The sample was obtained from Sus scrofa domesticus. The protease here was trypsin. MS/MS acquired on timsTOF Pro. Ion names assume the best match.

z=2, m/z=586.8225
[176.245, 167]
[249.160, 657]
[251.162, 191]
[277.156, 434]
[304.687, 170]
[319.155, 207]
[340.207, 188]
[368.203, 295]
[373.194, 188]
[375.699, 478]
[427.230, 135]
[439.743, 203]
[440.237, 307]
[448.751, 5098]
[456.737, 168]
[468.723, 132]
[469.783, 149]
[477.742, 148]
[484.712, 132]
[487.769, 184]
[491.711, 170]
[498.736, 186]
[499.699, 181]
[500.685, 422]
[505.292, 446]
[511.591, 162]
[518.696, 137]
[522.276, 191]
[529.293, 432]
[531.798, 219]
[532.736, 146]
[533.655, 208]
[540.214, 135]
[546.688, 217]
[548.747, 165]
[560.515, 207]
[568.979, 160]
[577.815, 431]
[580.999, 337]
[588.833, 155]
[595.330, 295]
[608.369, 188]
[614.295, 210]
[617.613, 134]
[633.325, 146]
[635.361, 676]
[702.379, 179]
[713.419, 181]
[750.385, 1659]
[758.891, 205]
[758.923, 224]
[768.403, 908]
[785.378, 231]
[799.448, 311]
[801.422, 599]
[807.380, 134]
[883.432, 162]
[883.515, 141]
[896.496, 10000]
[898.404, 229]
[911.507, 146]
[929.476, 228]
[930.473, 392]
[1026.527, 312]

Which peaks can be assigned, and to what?
y5 (529.293), y7 (799.448), y8 (896.496), y8++ (448.751), y9++ (505.292), b2 (277.156), b8 (911.507), b9 (1026.527), y8-H2O++ (439.743), y8-NH3++ (440.237), a2 (249.160), a8 (883.515), precursor-H2O++ (577.815), internal-PNR (368.203), internal-PNRGP (522.276), internal-PNRGPL (635.361)

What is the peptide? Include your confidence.
YIPNRGPLDK
Reliability: 99%

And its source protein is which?
Large ribosomal subunit protein uL16 (RPL10, Q29195), residues 199 to 208; it is shared, with other genes numbering 5.

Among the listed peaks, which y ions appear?
y5, y7, y8 and y9.

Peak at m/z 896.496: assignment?
Identity of m/z 896.496: y8 - the last 8 residues (PNRGPLDK), charge 1+.